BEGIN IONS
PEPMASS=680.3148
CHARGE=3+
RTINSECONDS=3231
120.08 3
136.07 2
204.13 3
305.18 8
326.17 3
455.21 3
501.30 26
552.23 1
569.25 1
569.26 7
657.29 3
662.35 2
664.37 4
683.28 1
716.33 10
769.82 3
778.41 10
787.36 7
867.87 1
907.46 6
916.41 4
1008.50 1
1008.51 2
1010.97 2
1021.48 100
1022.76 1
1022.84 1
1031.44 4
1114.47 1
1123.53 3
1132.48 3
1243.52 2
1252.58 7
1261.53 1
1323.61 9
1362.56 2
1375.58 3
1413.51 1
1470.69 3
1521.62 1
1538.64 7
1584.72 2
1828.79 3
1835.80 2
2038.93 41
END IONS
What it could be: {"PIDENFAEDTENYPVTGK": 0.99}
Modified residues: none
Formula: C89H131N21O34
Precursor mass error: +2.9 ppm
Intensity explained: 60%
Backbone bonds with an ion: 14 of 17
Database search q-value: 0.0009
Taxon: Cuniculiplasma divulgatum
Fragment annotation: 204.13 = y2 | 305.18 = y3 | 326.17 = b3 | 455.21 = b4 | 501.30 = y5 | 552.23 = b5-17 | 569.26 = b5 | 664.37 = y6 | 716.33 = b6 | 778.41 = y7 | 787.36 = b7 | 907.46 = y8 | 916.41 = b8 | 1008.50 = y9 | 1031.44 = b9 | 1114.47 = b10-18 | 1123.53 = y10 | 1132.48 = b10 | 1243.52 = b11-18 | 1252.58 = y11 | 1261.53 = b11 | 1323.61 = y12 | 1375.58 = b12 | 1470.69 = y13 | 1521.62 = b13-17 | 1538.64 = b13 | 1584.72 = y14 | 1828.79 = y16 | 1835.80 = b16 | 2038.93 = p

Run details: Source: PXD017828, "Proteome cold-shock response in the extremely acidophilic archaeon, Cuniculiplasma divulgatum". The material is from Cuniculiplasma divulgatum. Sample details: strain: S5 (JCM 30642T); material: cells; medium: modified DSMZ medium 88. Proteolytic enzyme: trypsin.